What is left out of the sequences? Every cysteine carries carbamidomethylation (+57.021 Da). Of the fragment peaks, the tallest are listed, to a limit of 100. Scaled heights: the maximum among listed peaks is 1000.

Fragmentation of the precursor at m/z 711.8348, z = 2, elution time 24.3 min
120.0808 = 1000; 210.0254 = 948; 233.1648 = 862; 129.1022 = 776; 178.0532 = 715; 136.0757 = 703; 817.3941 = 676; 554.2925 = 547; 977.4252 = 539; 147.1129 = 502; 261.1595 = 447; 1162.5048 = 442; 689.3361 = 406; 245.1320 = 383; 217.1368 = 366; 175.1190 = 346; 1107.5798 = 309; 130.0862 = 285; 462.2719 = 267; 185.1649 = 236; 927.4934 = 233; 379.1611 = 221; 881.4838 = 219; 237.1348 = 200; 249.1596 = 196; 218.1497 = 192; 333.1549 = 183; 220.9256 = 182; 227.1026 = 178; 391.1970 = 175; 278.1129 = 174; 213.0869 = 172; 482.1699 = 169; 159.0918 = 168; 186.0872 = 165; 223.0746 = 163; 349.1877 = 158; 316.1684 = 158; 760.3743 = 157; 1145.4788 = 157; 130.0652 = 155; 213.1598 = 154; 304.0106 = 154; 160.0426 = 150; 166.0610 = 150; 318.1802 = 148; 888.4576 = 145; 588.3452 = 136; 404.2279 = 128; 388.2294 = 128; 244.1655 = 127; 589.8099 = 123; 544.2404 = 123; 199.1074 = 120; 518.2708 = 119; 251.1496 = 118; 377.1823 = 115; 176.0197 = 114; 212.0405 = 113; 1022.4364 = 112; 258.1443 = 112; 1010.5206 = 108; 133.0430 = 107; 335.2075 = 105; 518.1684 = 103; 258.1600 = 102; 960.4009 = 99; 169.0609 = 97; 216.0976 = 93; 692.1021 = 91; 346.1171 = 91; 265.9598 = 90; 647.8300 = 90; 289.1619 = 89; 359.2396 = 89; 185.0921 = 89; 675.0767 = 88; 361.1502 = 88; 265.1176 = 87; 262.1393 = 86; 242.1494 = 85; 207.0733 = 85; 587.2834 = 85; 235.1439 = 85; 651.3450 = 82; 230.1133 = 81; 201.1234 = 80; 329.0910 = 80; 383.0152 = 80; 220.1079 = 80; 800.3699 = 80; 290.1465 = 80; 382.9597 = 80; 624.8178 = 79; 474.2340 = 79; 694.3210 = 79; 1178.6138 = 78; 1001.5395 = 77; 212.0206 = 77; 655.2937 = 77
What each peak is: 147.1129 is y1 +K, 218.1497 is y2 +A, 404.2279 is y3 +W, 518.2708 is y4 +N, 689.3361 is y6 +GN, 760.3743 is y7 +A, 817.3941 is y8 +G, 977.4252 is y9 +C, 1162.5048 is y11 +GQ, 655.2937 is y12 2+ +F, 261.1595 is b2 +IF, 318.1802 is b3 +G, 129.1022 is y1-H2O, 130.0862 is y1-NH3, 201.1234 is y2-NH3, 800.3699 is y8-NH3, 960.4009 is y9-NH3, 1145.4788 is y11-NH3, 233.1648 is a2, 186.0872 is internal GAG, 333.1549 is internal FGQ, 346.1171 is internal GQC, 120.0808 is Imm-F, 133.0430 is Imm-C(cam), 159.0918 is Imm-W
Best candidate: IFGQCGAGNNWAK [0.99]
Calculated mass: 1421.6510 Da
Precursor mass error: +2.8 ppm
Explained intensity: 38%
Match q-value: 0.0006
From protein: Tubulin beta-8 chain (TUBB8, Q3ZCM7)
Position in protein: 91-103
Protein's organism: Homo sapiens
Observed mass: 1421.655 Da
Order not fixed by the main ion series: G8-N9

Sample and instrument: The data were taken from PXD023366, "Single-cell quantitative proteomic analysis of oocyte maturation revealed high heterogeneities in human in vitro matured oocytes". Source organism: Homo sapiens. The sample: material: oocyte (single cell); time: metaphase II; treatment: in vivo maturation. Enzyme used for proteolysis: trypsin. Run on Q Exactive HF, fragmented with HCD.